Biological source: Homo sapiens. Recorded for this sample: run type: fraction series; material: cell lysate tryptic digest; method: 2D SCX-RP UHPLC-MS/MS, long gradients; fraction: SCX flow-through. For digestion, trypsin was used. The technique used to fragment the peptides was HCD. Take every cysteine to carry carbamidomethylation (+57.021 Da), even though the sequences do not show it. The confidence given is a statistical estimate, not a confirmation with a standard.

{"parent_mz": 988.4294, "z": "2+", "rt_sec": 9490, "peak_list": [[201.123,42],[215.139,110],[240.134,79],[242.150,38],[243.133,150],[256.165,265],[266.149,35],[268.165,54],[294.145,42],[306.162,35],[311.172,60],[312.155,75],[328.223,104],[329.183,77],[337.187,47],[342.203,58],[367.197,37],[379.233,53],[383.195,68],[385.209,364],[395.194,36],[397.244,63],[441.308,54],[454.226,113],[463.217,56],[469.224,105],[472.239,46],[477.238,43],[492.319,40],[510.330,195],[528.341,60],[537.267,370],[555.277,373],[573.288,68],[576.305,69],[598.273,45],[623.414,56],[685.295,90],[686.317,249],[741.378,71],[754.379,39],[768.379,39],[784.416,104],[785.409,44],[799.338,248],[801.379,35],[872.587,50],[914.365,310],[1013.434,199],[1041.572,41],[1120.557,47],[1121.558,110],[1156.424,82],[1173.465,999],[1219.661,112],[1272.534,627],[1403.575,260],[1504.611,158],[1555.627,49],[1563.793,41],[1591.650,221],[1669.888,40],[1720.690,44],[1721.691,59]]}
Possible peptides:
1. (+43.01)-VLESTMVCVDNSEYMR	0.99
Molecular formula: C80H130N22O30S3 | Intensity explained: 66% | Protein's organism: Homo sapiens | Precursor neutral mass: 1974.844 Da | Order not shown by the fragments: V1-L2, M15-R16
Interpreted peaks:
215.139 int. LE-CO
243.133 int. LE
256.165 b2+
306.162 y2+
367.197 b3-H2O+
385.209 b3+
454.226 b4-H2O+
469.224 y3+
472.239 b4+
555.277 b5-H2O+
573.288 b5+
598.273 y4+
685.295 y5+
686.317 b6-H2O+
799.338 y6+
914.365 y7+
1013.434 y8+
1156.424 y9-NH3+
1173.465 y9+
1272.534 y10+
1403.575 y11+
1504.611 y12+
1591.650 y13+
1720.690 y14+
1721.691 y14+ isotope